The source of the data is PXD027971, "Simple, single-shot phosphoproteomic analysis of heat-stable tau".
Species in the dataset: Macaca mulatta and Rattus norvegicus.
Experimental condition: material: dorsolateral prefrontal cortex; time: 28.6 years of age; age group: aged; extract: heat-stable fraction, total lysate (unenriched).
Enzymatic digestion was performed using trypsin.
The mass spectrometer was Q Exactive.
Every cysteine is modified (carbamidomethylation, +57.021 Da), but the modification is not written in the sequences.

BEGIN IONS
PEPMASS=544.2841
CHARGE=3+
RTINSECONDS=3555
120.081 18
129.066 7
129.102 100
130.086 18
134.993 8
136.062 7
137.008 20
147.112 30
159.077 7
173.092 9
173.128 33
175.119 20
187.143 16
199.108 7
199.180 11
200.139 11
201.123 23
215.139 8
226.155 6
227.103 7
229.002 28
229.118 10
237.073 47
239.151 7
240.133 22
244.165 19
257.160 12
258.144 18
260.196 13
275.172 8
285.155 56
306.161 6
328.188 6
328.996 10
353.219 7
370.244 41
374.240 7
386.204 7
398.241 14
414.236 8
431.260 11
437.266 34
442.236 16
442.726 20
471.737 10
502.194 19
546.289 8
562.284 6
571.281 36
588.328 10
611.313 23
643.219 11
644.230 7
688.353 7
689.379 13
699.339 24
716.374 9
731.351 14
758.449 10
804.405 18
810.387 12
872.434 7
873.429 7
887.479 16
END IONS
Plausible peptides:
#1 GRDLEQKDTALEQK: secure, 99%
Mods: none; Elemental formula: C67H115N21O26; Error: -1.1 ppm; Share of listed intensity explained: 30%; Bonds covered: 8 of 13; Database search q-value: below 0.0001
Explained peaks: 147.112 [y1]; 275.172 [y2]; 588.328 [y5]; 689.379 [y6]; 804.405 [y7]; 442.236 [b4]; 571.281 [b5]; 699.339 [b6]; 471.737 [b8^2+]; 129.102 [y1-18]; 130.086 [y1-17]; 257.160 [y2-18]; 258.144 [y2-17]; 386.204 [y3-18]